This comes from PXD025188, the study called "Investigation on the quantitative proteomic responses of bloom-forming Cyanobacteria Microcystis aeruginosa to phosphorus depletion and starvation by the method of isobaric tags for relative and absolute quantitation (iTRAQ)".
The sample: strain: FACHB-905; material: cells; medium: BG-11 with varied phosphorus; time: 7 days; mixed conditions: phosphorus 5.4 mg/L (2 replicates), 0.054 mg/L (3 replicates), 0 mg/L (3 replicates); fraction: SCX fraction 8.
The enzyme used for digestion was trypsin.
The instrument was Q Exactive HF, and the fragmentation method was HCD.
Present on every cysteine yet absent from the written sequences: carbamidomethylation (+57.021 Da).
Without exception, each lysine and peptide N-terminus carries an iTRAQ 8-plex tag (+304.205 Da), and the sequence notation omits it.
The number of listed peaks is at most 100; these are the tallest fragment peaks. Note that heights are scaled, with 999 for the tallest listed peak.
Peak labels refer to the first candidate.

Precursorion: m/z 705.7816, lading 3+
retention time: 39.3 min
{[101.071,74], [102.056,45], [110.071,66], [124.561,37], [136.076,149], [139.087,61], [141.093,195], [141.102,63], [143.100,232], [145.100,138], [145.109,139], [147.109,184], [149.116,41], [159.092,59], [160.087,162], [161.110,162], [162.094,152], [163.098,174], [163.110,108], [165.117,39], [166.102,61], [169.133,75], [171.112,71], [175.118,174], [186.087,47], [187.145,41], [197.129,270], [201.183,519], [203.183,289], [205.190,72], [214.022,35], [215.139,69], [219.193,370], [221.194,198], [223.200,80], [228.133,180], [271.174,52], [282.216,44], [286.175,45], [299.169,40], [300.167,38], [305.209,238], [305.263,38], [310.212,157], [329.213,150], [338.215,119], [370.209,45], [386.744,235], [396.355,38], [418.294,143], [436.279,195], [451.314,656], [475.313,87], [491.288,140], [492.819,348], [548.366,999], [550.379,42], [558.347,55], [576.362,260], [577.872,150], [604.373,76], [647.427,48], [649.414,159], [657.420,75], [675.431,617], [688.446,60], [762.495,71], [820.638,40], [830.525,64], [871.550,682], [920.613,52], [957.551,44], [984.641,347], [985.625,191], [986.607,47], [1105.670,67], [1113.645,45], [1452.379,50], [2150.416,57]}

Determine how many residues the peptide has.
16 amino acid residues.

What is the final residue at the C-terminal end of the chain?
Lysine (K)

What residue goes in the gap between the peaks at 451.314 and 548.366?
The spacing comes out at 97.052. That corresponds to proline (P), residue mass 97.053.

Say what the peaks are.
451.314 = y1 +K | 548.366 = y2 +P | 649.414 = y3 +T | 762.495 = y4 +L | 475.313 = b2 +GI | 576.362 = b3 +T | 675.431 = b4 +V | 871.550 = b6 +PV | 984.641 = b7 +I | 558.347 = b3-18 | 657.420 = b4-18 | 186.087 = int(GGA) | 228.133 = int(LGG) | 286.175 = int(ALT) | 299.169 = int(LGGA) | 310.212 = int(PVI) | 305.209 = tag ion

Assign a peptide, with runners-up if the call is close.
{"GITVPVILGGAALTPK": "98%"}

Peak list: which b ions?
b2, b3, b4, b6 and b7.

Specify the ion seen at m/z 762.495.
m/z 762.495 corresponds to y4, i.e. the last 4 residues (LTPK), charge 1+.

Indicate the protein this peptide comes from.
Methionine synthase (metH, B0JFV5), residues 803 to 818.

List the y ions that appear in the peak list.
y1, y2, y3 and y4.